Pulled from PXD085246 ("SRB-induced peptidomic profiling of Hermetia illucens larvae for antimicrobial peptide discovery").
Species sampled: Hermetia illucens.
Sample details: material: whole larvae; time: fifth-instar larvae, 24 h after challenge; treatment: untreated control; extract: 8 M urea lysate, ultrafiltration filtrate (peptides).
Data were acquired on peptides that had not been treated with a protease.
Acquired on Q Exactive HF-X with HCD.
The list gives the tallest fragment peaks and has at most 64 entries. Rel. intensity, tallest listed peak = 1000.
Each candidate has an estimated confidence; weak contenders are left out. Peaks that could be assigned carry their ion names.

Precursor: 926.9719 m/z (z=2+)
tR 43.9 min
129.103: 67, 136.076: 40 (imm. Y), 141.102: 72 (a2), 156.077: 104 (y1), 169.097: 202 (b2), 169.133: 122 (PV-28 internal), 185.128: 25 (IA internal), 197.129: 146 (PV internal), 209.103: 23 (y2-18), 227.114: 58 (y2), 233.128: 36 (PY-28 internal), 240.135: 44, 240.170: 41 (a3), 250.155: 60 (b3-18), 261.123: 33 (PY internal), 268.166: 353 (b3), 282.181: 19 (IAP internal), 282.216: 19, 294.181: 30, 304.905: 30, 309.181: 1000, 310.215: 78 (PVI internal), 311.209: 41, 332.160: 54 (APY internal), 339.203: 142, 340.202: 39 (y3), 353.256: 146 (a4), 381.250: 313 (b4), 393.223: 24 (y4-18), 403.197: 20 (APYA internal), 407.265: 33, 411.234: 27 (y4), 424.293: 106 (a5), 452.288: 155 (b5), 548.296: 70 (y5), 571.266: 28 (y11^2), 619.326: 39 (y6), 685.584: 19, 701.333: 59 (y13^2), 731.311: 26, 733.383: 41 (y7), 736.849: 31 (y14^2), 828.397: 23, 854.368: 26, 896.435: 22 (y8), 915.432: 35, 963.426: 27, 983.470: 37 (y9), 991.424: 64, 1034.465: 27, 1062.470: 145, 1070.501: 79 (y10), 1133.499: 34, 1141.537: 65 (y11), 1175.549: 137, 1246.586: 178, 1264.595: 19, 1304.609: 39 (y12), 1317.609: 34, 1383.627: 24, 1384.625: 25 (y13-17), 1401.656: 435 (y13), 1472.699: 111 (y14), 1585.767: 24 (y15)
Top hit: APVIAPYASSYNAHAIAH
Estimated confidence: 0.99
Modifications: none; Chemical formula: C85H125N23O24; Calculated mass: 1851.9268 Da; Precursor error: +1.3 ppm; Explained intensity: 60%; Cleavages seen: 16 of 17; Protein: Uncharacterized protein (HERILL_LOCUS5691, A0A7R8ULH2); Order not fixed by the main ion series: A1-P2